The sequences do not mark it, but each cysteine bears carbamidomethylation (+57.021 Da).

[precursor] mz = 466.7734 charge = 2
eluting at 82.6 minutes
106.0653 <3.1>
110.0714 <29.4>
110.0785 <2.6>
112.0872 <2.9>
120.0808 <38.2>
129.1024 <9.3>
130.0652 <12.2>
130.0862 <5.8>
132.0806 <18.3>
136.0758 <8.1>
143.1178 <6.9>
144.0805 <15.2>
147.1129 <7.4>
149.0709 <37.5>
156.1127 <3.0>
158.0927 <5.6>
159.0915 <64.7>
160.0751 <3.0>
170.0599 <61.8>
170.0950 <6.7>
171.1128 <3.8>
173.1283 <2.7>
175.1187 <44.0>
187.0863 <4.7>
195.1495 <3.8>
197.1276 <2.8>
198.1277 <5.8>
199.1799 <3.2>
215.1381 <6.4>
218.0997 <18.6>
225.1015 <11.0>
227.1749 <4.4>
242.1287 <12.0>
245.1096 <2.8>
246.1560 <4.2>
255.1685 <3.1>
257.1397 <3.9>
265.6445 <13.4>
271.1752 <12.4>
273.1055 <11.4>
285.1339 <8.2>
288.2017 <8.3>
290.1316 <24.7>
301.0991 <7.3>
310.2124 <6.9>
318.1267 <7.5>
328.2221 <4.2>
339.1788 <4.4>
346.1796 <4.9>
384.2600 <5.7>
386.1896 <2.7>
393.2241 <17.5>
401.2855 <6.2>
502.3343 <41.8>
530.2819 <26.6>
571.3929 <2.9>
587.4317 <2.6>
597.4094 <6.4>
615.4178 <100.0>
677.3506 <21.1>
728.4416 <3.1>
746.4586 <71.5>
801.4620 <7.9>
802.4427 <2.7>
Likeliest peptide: WMLTLLR [very high]
Mods: none; Calculated monoisotopic mass: 931.5313 Da; Matched intensity: 48%; Protein match: PGAP2-interacting protein (CWH43, Q9H720); Organism: Homo sapiens; Measured neutral mass: 931.532 Da
Interpreted peaks: 112.0872 (immonium R-NH3) | 158.0927 (y1-NH3) | 159.0915 (immonium W) | 175.1187 (y1) | 197.1276 (internal LT-H2O) | 199.1799 (internal LL-CO) | 215.1381 (internal LT) | 227.1749 (internal LL) | 271.1752 (y2-NH3) | 288.2017 (y2) | 290.1316 (a2) | 310.2124 (internal LTL-H2O) | 318.1267 (b2) | 328.2221 (internal LTL) | 346.1796 (internal MLT) | 384.2600 (y3-NH3) | 401.2855 (y3) | 502.3343 (y4) | 597.4094 (y5-H2O) | 615.4178 (y5) | 728.4416 (y6-H2O) | 746.4586 (y6)

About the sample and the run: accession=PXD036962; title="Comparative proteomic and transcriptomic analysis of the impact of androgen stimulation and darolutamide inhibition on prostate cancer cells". The origin of the sample is Homo sapiens. Experimental condition: strain: VCaP; material: prostate cancer cell line. The enzyme used for digestion was trypsin. The peptide ions were fragmented by HCD; the mass spectrometer was Q Exactive Plus.